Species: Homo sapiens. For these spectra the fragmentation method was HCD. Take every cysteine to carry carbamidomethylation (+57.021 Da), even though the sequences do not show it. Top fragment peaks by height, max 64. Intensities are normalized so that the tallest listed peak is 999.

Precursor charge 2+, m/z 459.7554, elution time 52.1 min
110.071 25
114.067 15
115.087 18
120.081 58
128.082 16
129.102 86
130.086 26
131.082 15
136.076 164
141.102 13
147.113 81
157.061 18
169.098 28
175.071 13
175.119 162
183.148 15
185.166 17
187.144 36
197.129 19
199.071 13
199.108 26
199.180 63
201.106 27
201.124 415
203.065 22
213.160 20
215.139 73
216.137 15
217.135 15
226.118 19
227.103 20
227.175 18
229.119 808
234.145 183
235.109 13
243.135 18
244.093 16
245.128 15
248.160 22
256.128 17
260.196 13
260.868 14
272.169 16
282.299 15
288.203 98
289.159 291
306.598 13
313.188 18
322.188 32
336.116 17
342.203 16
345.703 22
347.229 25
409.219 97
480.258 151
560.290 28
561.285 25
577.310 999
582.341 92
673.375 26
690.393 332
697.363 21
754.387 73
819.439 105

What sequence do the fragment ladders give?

Precursor at m/z 459.7554 and 2+, hence neutral mass 917.496 Da.

y ladder, read from the C-terminal end, beginning with water plus a proton (19.018):
y1 175.119: +156.101 = R
y2 322.188: +147.069 = F
y3 409.219: +87.031 = S
y4 480.258: +71.039 = A
y5 577.310: +97.052 = P
y6 690.393: +113.083 = L/I
y7 819.439: +129.046 = E
Gap between the last y ion and the whole peptide (MH+): 99.06 = V

The b ladder begins at 1.007 (a proton) and is read from the N-terminus:
b2 229.119: +228.112 = a gap consistent with D + L/I, or E + V, or M + P
b3 342.203: +113.084 = L/I

The match is VELPASFR (calculated mass 917.497 Da). The steps do not tell L from I, so the letters chosen there are not shown by the ladders.

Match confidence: 99%
Explained peaks:
imm(F)	120.081
int(PA-28)	141.102
int(PA)	169.098
y1	175.119
a2	201.124
int(EL-28)	215.139
b2	229.119
int(SF)	235.109
int(EL)	243.135
int(PAS)	256.128
y5^2	289.159
y2	322.188
b3	342.203
y6^2	345.703
y3	409.219
y4	480.258
y5-17	560.290
y5	577.310
y6-17	673.375
y6	690.393
y7	819.439